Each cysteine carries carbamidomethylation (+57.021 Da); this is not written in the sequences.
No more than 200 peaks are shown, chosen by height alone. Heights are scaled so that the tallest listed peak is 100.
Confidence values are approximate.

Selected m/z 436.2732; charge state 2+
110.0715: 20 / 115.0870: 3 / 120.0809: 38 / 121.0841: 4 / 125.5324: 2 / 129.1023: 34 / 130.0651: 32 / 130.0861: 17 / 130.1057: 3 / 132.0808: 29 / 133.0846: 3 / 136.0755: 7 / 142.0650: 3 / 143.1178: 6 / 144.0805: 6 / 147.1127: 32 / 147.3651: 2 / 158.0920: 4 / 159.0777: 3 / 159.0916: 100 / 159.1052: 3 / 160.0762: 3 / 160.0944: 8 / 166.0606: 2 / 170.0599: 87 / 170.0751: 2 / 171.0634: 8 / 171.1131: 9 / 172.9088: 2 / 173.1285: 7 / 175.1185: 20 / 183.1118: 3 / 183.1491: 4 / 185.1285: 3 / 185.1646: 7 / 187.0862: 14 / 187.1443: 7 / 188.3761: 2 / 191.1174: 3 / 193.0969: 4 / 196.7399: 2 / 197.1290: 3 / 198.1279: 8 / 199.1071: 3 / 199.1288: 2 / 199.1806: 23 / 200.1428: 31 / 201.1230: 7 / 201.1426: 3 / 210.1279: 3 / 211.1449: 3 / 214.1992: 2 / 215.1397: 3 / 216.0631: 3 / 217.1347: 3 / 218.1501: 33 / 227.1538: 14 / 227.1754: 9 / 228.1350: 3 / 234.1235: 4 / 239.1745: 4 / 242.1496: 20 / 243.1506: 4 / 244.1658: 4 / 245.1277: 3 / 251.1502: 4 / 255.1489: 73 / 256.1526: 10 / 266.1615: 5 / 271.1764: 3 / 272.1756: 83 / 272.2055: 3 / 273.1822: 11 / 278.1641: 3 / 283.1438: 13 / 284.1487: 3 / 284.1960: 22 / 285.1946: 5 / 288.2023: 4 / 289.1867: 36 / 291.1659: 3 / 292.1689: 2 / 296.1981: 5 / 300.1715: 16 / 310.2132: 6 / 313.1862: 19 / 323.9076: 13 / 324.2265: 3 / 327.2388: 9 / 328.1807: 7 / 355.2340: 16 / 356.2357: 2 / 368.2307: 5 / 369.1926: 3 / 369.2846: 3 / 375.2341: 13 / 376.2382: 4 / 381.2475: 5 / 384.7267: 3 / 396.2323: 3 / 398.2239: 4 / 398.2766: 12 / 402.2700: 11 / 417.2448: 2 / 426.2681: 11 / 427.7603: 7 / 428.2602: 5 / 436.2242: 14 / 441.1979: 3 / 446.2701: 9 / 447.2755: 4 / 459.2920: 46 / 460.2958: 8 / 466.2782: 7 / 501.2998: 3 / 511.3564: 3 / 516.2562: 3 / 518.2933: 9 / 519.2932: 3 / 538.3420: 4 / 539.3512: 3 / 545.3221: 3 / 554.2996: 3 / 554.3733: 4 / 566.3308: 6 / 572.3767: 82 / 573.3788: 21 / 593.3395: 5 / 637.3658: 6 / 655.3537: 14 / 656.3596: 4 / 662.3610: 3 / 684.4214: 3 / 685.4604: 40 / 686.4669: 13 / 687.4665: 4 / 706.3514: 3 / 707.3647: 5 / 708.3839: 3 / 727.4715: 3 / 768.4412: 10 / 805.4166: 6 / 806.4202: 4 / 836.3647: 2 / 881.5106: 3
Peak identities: y1 +K = 147.1127, y2 +A = 218.1501, y3 +A = 289.1867, y4 +L = 402.2700, y5 +G = 459.2920, y6 +L = 572.3767, y7 +L = 685.4604, b2 +WL = 300.1715, y1-18 = 129.1023, y1-17 = 130.0861, y2-17 = 201.1230, y3-18 = 271.1764, a2 = 272.1756, prec-17^2 = 427.7603, internal GLA = 242.1496, internal LLG = 284.1960, internal GLAA = 313.1862, internal LGLA = 355.2340, imm(W) = 159.0916, y1-18 13C = 130.1057, imm(W) 13C = 160.0944, internal GLA 13C = 243.1506, internal LGLA 13C = 356.2357, prec-17^2 13C = 428.2602, y5 13C = 460.2958, y6 13C = 573.3788, y7 13C = 686.4669, y7 13C2 = 687.4665
Sequence: WLLGLAAK
Estimated confidence: confident, 99%
Modifications: none; Chemical formula: C43H70N10O9; Calculated mass: 870.5327 Da; Error: -1.0 ppm; Intensity explained: 44%; Backbone bonds with an ion: 7 of 7; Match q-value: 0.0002; Neutral mass: 870.532 Da; Order taken from the database: none
Probable co-eluting peptide: KHPEVDVLINFASLR/4 at m/z 435.25, with y1 = 175.1185, b2 = 266.1615, y2 = 288.2023, y3 = 375.2341, y4 = 446.2701, y5 = 593.3395, b6 = 706.3514, b7 = 805.4166

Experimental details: Organism(s): Homo sapiens. Protease for the digest: trypsin. The instrument in this experiment was Q Exactive Plus; ions were fragmented by HCD.